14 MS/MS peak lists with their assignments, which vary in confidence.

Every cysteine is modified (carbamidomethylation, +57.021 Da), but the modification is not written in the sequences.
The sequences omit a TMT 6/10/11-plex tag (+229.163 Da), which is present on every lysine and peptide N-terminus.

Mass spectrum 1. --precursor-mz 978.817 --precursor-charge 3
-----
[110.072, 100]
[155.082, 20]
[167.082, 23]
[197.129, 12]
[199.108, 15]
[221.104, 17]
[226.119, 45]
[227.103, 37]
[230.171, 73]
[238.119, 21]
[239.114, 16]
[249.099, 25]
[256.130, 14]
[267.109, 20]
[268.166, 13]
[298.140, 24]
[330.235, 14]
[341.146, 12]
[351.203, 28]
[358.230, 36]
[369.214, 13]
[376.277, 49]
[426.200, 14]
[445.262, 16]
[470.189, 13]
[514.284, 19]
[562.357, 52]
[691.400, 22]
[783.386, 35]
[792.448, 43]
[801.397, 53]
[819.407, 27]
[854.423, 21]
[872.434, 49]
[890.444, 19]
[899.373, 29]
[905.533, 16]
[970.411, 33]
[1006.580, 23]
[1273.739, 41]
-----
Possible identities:
* QSS(ph)TADAPEAQHEPGITITEWK (leaning)
* QSST(ph)ADAPEAQHEPGITITEWK (doubtful)
These differ only in where the modification sits.
Identified fragments under the best match:
-----
[110.072, 100] (immonium H)
[155.082, 20] (PG internal)
[167.082, 23] (unassigned)
[197.129, 12] (unassigned)
[199.108, 15] (PE-CO internal)
[221.104, 17] (unassigned)
[226.119, 45] (unassigned)
[227.103, 37] (PE internal)
[230.171, 73] (tag ion)
[238.119, 21] (unassigned)
[239.114, 16] (HE-CO internal)
[249.099, 25] (HE-H2O internal)
[256.130, 14] (unassigned)
[267.109, 20] (HE internal)
[268.166, 13] (PGI internal)
[298.140, 24] (APE internal)
[330.235, 14] (a1)
[341.146, 12] (unassigned)
[351.203, 28] (unassigned)
[358.230, 36] (b1)
[369.214, 13] (PGIT internal)
[376.277, 49] (y1)
[426.200, 14] (PEAQ internal)
[445.262, 16] (b2)
[470.189, 13] (unassigned)
[514.284, 19] (b3-H3PO4)
[562.357, 52] (y2)
[691.400, 22] (y3)
[783.386, 35] (unassigned)
[792.448, 43] (y4)
[801.397, 53] (b6-H3PO4)
[819.407, 27] (unassigned)
[854.423, 21] (unassigned)
[872.434, 49] (b7-H3PO4)
[890.444, 19] (unassigned)
[899.373, 29] (b6)
[905.533, 16] (y5)
[970.411, 33] (b7)
[1006.580, 23] (y6)
[1273.739, 41] (y9)
-----

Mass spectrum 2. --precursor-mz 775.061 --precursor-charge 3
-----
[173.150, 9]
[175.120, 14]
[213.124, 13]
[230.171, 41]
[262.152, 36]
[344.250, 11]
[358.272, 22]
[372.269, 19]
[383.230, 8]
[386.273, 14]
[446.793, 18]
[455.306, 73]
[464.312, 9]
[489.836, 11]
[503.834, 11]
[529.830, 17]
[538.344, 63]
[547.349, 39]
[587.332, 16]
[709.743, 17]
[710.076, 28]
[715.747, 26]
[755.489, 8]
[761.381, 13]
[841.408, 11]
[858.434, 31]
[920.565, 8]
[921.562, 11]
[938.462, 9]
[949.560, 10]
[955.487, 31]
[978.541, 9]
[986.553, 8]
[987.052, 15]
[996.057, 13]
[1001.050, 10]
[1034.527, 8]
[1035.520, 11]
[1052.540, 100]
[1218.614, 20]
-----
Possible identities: none found

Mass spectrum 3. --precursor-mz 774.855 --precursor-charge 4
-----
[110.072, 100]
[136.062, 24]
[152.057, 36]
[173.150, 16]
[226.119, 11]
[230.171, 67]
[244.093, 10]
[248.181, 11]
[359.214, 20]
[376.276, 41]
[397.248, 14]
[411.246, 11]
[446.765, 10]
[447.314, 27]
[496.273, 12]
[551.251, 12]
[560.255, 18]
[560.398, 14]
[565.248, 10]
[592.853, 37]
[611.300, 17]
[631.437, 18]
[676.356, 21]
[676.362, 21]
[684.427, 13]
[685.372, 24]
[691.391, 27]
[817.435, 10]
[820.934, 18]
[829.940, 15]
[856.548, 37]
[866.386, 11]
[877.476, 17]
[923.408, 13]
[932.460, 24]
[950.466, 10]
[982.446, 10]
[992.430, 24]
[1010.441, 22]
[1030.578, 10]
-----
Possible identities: no reliable match

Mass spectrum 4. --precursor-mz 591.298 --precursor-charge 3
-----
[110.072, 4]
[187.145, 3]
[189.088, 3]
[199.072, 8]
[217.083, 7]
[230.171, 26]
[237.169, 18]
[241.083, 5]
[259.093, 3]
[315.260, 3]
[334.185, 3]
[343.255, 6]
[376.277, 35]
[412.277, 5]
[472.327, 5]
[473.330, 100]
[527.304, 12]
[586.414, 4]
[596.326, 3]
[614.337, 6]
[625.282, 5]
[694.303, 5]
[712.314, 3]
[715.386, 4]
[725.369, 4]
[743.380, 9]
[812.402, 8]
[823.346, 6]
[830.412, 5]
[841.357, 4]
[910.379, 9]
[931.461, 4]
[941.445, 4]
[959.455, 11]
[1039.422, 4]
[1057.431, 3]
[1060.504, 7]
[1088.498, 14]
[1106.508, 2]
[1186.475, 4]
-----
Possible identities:
* IS(ph)DSESEELPK (confident)
Identified fragments:
-----
[110.072, 4] (unassigned)
[187.145, 3] (unassigned)
[189.088, 3] (SE-CO internal)
[199.072, 8] (SE-H2O internal)
[217.083, 7] (SE internal)
[230.171, 26] (tag ion)
[237.169, 18] (y2²⁺)
[241.083, 5] (EE-H2O internal)
[259.093, 3] (EE internal)
[315.260, 3] (a1)
[334.185, 3] (unassigned)
[343.255, 6] (b1)
[376.277, 35] (y1)
[412.277, 5] (b2-H3PO4)
[472.327, 5] (unassigned)
[473.330, 100] (y2)
[527.304, 12] (b3-H3PO4)
[586.414, 4] (y3)
[596.326, 3] (unassigned)
[614.337, 6] (b4-H3PO4)
[625.282, 5] (b3)
[694.303, 5] (b4-H2O)
[712.314, 3] (b4)
[715.386, 4] (unassigned)
[725.369, 4] (unassigned)
[743.380, 9] (b5-H3PO4)
[812.402, 8] (unassigned)
[823.346, 6] (b5-H2O)
[830.412, 5] (b6-H3PO4)
[841.357, 4] (b5)
[910.379, 9] (b6-H2O)
[931.461, 4] (unassigned)
[941.445, 4] (unassigned)
[959.455, 11] (b7-H3PO4)
[1039.422, 4] (b7-H2O)
[1057.431, 3] (b7)
[1060.504, 7] (unassigned)
[1088.498, 14] (b8-H3PO4)
[1106.508, 2] (unassigned)
[1186.475, 4] (b8)
-----

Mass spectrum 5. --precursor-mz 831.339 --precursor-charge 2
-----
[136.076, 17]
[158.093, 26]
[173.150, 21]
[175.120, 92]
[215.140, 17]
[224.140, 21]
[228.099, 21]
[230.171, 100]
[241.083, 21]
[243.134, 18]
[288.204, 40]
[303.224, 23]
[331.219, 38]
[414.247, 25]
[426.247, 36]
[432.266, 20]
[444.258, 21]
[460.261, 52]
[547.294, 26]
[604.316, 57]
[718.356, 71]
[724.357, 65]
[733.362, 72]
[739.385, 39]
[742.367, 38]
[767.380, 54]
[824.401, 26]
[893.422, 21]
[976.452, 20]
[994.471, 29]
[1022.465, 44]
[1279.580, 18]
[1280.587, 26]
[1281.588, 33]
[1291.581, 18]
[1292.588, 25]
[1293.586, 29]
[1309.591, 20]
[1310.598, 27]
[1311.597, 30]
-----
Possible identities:
* TESGYGS(ph)ESS(ph)LR (leaning)
* TESGYGS(ph)ES(ph)SLR (doubtful)
These differ only in where the modification sits.
Identified fragments under the best match:
-----
[136.076, 17] (immonium Y)
[158.093, 26] (y1-NH3)
[173.150, 21] (unassigned)
[175.120, 92] (y1)
[215.140, 17] (unassigned)
[224.140, 21] (unassigned)
[228.099, 21] (unassigned)
[230.171, 100] (tag ion)
[241.083, 21] (unassigned)
[243.134, 18] (unassigned)
[288.204, 40] (y2)
[303.224, 23] (a1)
[331.219, 38] (b1)
[414.247, 25] (unassigned)
[426.247, 36] (unassigned)
[432.266, 20] (a2)
[444.258, 21] (y4-H3PO4)
[460.261, 52] (b2)
[547.294, 26] (b3)
[604.316, 57] (b4)
[718.356, 71] (unassigned)
[724.357, 65] (unassigned)
[733.362, 72] (unassigned)
[739.385, 39] (a5)
[742.367, 38] (unassigned)
[767.380, 54] (b5)
[824.401, 26] (b6)
[893.422, 21] (b7-H3PO4)
[976.452, 20] (unassigned)
[994.471, 29] (unassigned)
[1022.465, 44] (b8-H3PO4)
[1279.580, 18] (unassigned)
[1280.587, 26] (unassigned)
[1281.588, 33] (unassigned)
[1291.581, 18] (unassigned)
[1292.588, 25] (unassigned)
[1293.586, 29] (unassigned)
[1309.591, 20] (unassigned)
[1310.598, 27] (unassigned)
[1311.597, 30] (unassigned)
-----

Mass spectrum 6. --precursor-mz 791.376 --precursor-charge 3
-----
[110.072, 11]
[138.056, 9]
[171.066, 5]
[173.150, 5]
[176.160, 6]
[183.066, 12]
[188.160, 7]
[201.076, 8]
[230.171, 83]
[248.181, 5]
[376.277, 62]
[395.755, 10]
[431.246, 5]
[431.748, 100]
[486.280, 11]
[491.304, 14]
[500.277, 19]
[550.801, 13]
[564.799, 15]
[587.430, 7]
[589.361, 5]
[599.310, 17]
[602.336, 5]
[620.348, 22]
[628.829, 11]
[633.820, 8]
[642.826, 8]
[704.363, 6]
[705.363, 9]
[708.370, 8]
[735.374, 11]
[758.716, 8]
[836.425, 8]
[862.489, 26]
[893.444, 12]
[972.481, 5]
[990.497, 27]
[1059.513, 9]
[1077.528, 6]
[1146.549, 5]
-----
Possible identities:
* KCDHES(ph)SPGTDEDK (leaning)
* KCDHESS(ph)PGTDEDK (doubtful)
These differ only in where the modification sits.
Identified fragments under the best match:
-----
[110.072, 11] (immonium H)
[138.056, 9] (unassigned)
[171.066, 5] (unassigned)
[173.150, 5] (unassigned)
[176.160, 6] (unassigned)
[183.066, 12] (unassigned)
[188.160, 7] (unassigned)
[201.076, 8] (unassigned)
[230.171, 83] (tag ion)
[248.181, 5] (unassigned)
[376.277, 62] (y1)
[395.755, 10] (unassigned)
[431.246, 5] (unassigned)
[431.748, 100] (b3²⁺)
[486.280, 11] (unassigned)
[491.304, 14] (y2)
[500.277, 19] (b4²⁺)
[550.801, 13] (unassigned)
[564.799, 15] (b5²⁺)
[587.430, 7] (b1)
[589.361, 5] (unassigned)
[599.310, 17] (b6-H3PO4²⁺)
[602.336, 5] (y3-H2O)
[620.348, 22] (y3)
[628.829, 11] (unassigned)
[633.820, 8] (unassigned)
[642.826, 8] (b7-H3PO4²⁺)
[704.363, 6] (unassigned)
[705.363, 9] (unassigned)
[708.370, 8] (unassigned)
[735.374, 11] (y4)
[758.716, 8] (precursor-H3PO4³⁺)
[836.425, 8] (y5)
[862.489, 26] (b3)
[893.444, 12] (y6)
[972.481, 5] (y7-H2O)
[990.497, 27] (y7)
[1059.513, 9] (y8-H2O)
[1077.528, 6] (y8)
[1146.549, 5] (y9-H3PO4)
-----

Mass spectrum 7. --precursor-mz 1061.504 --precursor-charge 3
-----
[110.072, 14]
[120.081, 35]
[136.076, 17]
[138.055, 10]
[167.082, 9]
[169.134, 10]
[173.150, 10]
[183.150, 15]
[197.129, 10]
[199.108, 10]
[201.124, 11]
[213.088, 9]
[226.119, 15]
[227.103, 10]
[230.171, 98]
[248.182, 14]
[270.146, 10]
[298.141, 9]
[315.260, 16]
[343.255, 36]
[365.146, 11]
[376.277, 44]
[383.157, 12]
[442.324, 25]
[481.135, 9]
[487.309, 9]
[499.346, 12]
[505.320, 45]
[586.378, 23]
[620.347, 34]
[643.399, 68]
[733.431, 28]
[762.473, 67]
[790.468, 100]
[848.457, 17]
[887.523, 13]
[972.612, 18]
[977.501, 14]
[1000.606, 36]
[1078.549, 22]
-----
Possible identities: unknown

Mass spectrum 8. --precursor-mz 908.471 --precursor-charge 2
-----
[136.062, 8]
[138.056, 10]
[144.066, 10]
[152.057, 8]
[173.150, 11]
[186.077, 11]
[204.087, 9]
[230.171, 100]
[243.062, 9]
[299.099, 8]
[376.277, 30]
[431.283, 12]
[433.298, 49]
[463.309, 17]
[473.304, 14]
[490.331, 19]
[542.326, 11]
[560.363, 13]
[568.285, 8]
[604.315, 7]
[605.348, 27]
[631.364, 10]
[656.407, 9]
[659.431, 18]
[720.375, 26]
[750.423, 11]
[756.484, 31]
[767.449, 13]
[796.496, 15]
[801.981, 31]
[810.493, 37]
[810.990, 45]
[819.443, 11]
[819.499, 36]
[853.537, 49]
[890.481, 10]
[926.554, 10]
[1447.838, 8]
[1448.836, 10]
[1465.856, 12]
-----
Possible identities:
* SRS(ph)RS(ph)PPPVSK (leaning)
* S(ph)RSRS(ph)PPPVSK (doubtful)
These differ only in where the modification sits.
Identified fragments under the best match:
-----
[136.062, 8] (unassigned)
[138.056, 10] (unassigned)
[144.066, 10] (unassigned)
[152.057, 8] (unassigned)
[173.150, 11] (unassigned)
[186.077, 11] (unassigned)
[204.087, 9] (unassigned)
[230.171, 100] (tag ion)
[243.062, 9] (unassigned)
[299.099, 8] (unassigned)
[376.277, 30] (y1)
[431.283, 12] (unassigned)
[433.298, 49] (unassigned)
[463.309, 17] (y2)
[473.304, 14] (b2)
[490.331, 19] (unassigned)
[542.326, 11] (b3-H3PO4)
[560.363, 13] (unassigned)
[568.285, 8] (unassigned)
[604.315, 7] (unassigned)
[605.348, 27] (unassigned)
[631.364, 10] (unassigned)
[656.407, 9] (unassigned)
[659.431, 18] (y4)
[720.375, 26] (unassigned)
[750.423, 11] (unassigned)
[756.484, 31] (y5)
[767.449, 13] (unassigned)
[796.496, 15] (unassigned)
[801.981, 31] (unassigned)
[810.493, 37] (unassigned)
[810.990, 45] (unassigned)
[819.443, 11] (unassigned)
[819.499, 36] (unassigned)
[853.537, 49] (y6)
[890.481, 10] (unassigned)
[926.554, 10] (unassigned)
[1447.838, 8] (unassigned)
[1448.836, 10] (unassigned)
[1465.856, 12] (unassigned)
-----

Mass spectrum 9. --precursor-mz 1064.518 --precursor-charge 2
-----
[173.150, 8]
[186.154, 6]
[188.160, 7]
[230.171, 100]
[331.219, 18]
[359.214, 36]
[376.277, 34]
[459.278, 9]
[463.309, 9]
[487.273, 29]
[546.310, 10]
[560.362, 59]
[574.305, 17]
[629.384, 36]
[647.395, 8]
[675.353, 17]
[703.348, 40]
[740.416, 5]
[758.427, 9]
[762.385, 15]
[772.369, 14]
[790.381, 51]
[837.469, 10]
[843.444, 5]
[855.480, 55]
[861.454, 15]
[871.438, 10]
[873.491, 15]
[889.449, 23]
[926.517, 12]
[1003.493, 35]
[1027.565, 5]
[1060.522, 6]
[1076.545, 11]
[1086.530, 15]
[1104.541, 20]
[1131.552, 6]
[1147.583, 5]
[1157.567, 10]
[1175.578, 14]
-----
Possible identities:
* EQSESVNTAPES(ph)PSK (confident)
Identified fragments:
-----
[173.150, 8] (unassigned)
[186.154, 6] (unassigned)
[188.160, 7] (unassigned)
[230.171, 100] (tag ion)
[331.219, 18] (a1)
[359.214, 36] (b1)
[376.277, 34] (y1)
[459.278, 9] (a2)
[463.309, 9] (y2)
[487.273, 29] (b2)
[546.310, 10] (a3)
[560.362, 59] (y3)
[574.305, 17] (b3)
[629.384, 36] (y4-H3PO4)
[647.395, 8] (unassigned)
[675.353, 17] (a4)
[703.348, 40] (b4)
[740.416, 5] (unassigned)
[758.427, 9] (y5-H3PO4)
[762.385, 15] (a5)
[772.369, 14] (b5-H2O)
[790.381, 51] (b5)
[837.469, 10] (unassigned)
[843.444, 5] (unassigned)
[855.480, 55] (y6-H3PO4)
[861.454, 15] (a6)
[871.438, 10] (b6-H2O)
[873.491, 15] (unassigned)
[889.449, 23] (b6)
[926.517, 12] (y7-H3PO4)
[1003.493, 35] (b7)
[1027.565, 5] (y8-H3PO4)
[1060.522, 6] (unassigned)
[1076.545, 11] (a8)
[1086.530, 15] (b8-H2O)
[1104.541, 20] (b8)
[1131.552, 6] (unassigned)
[1147.583, 5] (a9)
[1157.567, 10] (b9-H2O)
[1175.578, 14] (b9)
-----

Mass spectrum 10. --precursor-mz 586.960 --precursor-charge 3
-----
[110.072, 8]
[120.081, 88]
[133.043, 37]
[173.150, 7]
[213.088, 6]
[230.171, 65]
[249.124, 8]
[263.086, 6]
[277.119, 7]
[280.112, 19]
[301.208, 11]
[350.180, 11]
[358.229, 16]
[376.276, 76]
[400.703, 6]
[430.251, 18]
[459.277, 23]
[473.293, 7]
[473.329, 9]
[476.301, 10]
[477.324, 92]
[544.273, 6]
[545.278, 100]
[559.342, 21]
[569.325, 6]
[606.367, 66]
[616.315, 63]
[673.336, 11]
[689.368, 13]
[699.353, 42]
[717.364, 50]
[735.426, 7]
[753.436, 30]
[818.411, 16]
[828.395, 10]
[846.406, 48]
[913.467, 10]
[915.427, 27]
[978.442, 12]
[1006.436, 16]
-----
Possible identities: no reliable match

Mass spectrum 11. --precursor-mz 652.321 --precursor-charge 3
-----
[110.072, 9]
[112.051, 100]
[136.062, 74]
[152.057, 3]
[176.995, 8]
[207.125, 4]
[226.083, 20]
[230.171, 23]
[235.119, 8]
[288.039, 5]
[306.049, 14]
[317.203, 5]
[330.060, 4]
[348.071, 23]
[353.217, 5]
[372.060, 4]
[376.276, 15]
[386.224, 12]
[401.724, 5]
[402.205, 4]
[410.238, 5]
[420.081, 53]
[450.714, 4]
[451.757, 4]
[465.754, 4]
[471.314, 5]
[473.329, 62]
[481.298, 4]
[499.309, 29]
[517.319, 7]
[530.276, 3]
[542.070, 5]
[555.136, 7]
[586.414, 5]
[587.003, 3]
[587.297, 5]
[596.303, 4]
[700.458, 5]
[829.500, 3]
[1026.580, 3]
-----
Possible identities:
* SS(ph)LPHS(ph)QENLPK (fairly confident)
Identified fragments:
-----
[110.072, 9] (immonium H)
[112.051, 100] (unassigned)
[136.062, 74] (unassigned)
[152.057, 3] (unassigned)
[176.995, 8] (unassigned)
[207.125, 4] (unassigned)
[226.083, 20] (unassigned)
[230.171, 23] (tag ion)
[235.119, 8] (unassigned)
[288.039, 5] (unassigned)
[306.049, 14] (unassigned)
[317.203, 5] (b1)
[330.060, 4] (unassigned)
[348.071, 23] (unassigned)
[353.217, 5] (unassigned)
[372.060, 4] (unassigned)
[376.276, 15] (y1)
[386.224, 12] (b2-H3PO4)
[401.724, 5] (unassigned)
[402.205, 4] (unassigned)
[410.238, 5] (unassigned)
[420.081, 53] (unassigned)
[450.714, 4] (b6-H3PO4²⁺)
[451.757, 4] (unassigned)
[465.754, 4] (unassigned)
[471.314, 5] (unassigned)
[473.329, 62] (y2)
[481.298, 4] (unassigned)
[499.309, 29] (b3-H3PO4)
[517.319, 7] (unassigned)
[530.276, 3] (unassigned)
[542.070, 5] (unassigned)
[555.136, 7] (unassigned)
[586.414, 5] (y3)
[587.003, 3] (unassigned)
[587.297, 5] (unassigned)
[596.303, 4] (unassigned)
[700.458, 5] (y4)
[829.500, 3] (y5)
[1026.580, 3] (y7-H3PO4)
-----

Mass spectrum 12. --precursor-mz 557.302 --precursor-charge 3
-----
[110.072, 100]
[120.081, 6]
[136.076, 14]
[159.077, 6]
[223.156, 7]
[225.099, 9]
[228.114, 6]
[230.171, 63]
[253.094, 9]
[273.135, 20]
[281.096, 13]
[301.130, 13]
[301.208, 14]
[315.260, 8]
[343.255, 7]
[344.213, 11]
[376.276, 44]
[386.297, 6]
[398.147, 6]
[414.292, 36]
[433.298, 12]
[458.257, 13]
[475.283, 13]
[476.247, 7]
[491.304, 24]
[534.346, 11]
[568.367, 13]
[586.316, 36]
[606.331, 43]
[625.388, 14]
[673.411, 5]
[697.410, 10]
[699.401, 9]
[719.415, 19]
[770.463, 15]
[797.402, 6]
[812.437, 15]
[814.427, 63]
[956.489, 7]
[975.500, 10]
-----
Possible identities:
* REAALT(ph)LDDK (confident)
Identified fragments:
-----
[110.072, 100] (unassigned)
[120.081, 6] (unassigned)
[136.076, 14] (unassigned)
[159.077, 6] (unassigned)
[223.156, 7] (unassigned)
[225.099, 9] (unassigned)
[228.114, 6] (unassigned)
[230.171, 63] (tag ion)
[253.094, 9] (unassigned)
[273.135, 20] (unassigned)
[281.096, 13] (unassigned)
[301.130, 13] (unassigned)
[301.208, 14] (unassigned)
[315.260, 8] (unassigned)
[343.255, 7] (unassigned)
[344.213, 11] (unassigned)
[376.276, 44] (y1)
[386.297, 6] (unassigned)
[398.147, 6] (unassigned)
[414.292, 36] (unassigned)
[433.298, 12] (unassigned)
[458.257, 13] (unassigned)
[475.283, 13] (unassigned)
[476.247, 7] (b6²⁺)
[491.304, 24] (y2)
[534.346, 11] (unassigned)
[568.367, 13] (unassigned)
[586.316, 36] (unassigned)
[606.331, 43] (y3)
[625.388, 14] (unassigned)
[673.411, 5] (unassigned)
[697.410, 10] (unassigned)
[699.401, 9] (unassigned)
[719.415, 19] (y4)
[770.463, 15] (unassigned)
[797.402, 6] (unassigned)
[812.437, 15] (unassigned)
[814.427, 63] (unassigned)
[956.489, 7] (unassigned)
[975.500, 10] (unassigned)
-----

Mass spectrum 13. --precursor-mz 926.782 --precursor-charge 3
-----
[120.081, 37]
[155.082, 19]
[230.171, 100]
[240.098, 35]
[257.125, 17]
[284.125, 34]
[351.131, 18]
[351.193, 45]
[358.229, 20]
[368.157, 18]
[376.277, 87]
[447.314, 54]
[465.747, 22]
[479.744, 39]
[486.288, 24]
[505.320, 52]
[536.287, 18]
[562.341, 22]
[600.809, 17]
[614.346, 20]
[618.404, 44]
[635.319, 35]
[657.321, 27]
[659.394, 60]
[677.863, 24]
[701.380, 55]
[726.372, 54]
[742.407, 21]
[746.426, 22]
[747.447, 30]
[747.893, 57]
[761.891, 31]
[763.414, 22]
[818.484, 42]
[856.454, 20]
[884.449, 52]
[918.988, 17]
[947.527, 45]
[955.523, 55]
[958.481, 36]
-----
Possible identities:
* RAEDQELES(ph)LS(ph)AIEAELEK (confident)
Identified fragments:
-----
[120.081, 37] (unassigned)
[155.082, 19] (unassigned)
[230.171, 100] (tag ion)
[240.098, 35] (unassigned)
[257.125, 17] (unassigned)
[284.125, 34] (unassigned)
[351.131, 18] (unassigned)
[351.193, 45] (b4²⁺)
[358.229, 20] (unassigned)
[368.157, 18] (unassigned)
[376.277, 87] (y1)
[447.314, 54] (unassigned)
[465.747, 22] (unassigned)
[479.744, 39] (b6²⁺)
[486.288, 24] (unassigned)
[505.320, 52] (y2)
[536.287, 18] (b7²⁺)
[562.341, 22] (unassigned)
[600.809, 17] (b8²⁺)
[614.346, 20] (unassigned)
[618.404, 44] (y3)
[635.319, 35] (b9-H3PO4²⁺)
[657.321, 27] (unassigned)
[659.394, 60] (unassigned)
[677.863, 24] (unassigned)
[701.380, 55] (b4)
[726.372, 54] (unassigned)
[742.407, 21] (unassigned)
[746.426, 22] (unassigned)
[747.447, 30] (y4)
[747.893, 57] (unassigned)
[761.891, 31] (unassigned)
[763.414, 22] (unassigned)
[818.484, 42] (y5)
[856.454, 20] (unassigned)
[884.449, 52] (unassigned)
[918.988, 17] (unassigned)
[947.527, 45] (y6)
[955.523, 55] (unassigned)
[958.481, 36] (b6)
-----

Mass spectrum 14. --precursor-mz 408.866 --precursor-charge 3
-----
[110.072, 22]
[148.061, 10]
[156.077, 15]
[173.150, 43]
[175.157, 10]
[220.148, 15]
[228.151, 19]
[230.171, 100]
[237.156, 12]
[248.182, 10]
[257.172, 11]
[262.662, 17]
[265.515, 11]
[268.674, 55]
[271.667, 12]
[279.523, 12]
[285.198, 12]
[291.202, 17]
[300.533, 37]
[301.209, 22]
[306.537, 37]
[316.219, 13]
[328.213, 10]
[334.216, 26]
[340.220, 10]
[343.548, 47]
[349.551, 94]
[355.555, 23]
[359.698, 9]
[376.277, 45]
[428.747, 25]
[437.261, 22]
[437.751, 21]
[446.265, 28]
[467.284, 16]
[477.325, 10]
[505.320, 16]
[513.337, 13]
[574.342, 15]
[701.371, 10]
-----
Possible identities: unknown

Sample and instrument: The sample under study is from Mus musculus. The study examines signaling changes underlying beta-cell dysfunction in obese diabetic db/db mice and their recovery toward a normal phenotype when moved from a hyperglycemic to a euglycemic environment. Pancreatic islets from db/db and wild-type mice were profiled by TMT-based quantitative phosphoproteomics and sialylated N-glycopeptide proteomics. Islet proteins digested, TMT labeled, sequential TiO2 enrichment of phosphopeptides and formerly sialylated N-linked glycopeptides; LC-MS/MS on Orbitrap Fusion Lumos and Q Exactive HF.